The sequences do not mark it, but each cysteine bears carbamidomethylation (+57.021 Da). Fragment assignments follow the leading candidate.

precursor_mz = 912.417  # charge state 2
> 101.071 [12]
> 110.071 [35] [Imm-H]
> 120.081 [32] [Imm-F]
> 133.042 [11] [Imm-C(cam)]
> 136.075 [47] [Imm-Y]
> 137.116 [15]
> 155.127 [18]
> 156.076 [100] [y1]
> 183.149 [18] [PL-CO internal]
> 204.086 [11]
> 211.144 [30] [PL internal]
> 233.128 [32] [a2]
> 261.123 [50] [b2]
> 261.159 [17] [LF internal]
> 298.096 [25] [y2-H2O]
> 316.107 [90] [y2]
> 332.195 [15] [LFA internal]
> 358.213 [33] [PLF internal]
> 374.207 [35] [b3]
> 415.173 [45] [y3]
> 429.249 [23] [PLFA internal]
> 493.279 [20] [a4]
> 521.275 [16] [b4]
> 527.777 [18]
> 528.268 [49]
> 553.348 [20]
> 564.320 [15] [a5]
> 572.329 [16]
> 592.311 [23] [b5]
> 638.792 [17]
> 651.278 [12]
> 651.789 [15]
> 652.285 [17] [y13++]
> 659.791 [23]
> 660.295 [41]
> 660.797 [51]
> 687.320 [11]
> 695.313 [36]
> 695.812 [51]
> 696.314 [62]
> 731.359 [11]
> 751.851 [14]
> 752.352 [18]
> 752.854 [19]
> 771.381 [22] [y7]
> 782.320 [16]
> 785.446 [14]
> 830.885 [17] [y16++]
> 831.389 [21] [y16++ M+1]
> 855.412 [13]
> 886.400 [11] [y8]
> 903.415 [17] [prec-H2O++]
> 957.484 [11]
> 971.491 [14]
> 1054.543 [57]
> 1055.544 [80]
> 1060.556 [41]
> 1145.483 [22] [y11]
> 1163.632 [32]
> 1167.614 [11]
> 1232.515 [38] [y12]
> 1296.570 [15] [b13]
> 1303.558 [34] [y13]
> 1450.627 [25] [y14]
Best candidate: YPLFASGSDDGSVIVCH 0.99
Modifications: only the fixed ones
Formula: C80H118N20O27S
Source protein: Ribosome biogenesis protein BOP1 (BOP1, Q14137)
Protein positions: 675-691
Species: Homo sapiens
Neutral mass: 1822.819 Da
Residues whose order the peaks leave open: G7-D9, G11-V13

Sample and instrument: Organism: Homo sapiens. Experimental condition: material: breast tumour tissue (FFPE) spiked with super-SILAC mix. Spectra were acquired by HCD fragmentation.